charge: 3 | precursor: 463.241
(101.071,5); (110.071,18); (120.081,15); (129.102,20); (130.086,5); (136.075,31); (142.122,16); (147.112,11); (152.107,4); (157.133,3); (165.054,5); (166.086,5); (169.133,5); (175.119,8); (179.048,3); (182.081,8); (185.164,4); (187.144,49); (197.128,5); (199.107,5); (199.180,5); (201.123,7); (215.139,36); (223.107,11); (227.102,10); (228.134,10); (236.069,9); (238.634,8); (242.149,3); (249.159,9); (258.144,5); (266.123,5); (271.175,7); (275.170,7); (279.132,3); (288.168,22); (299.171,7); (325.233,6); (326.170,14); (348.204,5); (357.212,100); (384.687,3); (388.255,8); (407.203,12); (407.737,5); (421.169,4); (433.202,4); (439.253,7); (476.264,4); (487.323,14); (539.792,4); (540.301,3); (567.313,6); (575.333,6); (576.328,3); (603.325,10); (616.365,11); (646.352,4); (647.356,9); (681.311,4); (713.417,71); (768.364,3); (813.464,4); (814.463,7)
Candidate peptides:
#1 SYRPVPLHQQY [75%]
#2 another sequence or form [25%]
Precursor neutral mass: 1386.701 Da
Explained peaks:
y1 182.081
b3 407.203
b5 603.325
b7 813.464
b9++ 539.792
y3-NH3 421.169
y6-NH3 768.364
y6-NH3++ 384.687
a2 223.107
a5 575.333
immonium Q 101.071
immonium H 110.071
immonium Y 136.075

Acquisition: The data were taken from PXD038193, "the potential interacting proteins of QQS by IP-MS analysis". The material is from Arabidopsis thaliana. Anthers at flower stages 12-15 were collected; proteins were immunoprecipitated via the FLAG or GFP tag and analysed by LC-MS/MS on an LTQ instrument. Sample conditions: material: anthers; time: flower stage 12-15; genotype: QQS overexpression (35S:QQS-GFP); extract: anti-GFP immunoprecipitation. The protease used was trypsin. Spectra were acquired by HCD fragmentation; the instrument was LTQ.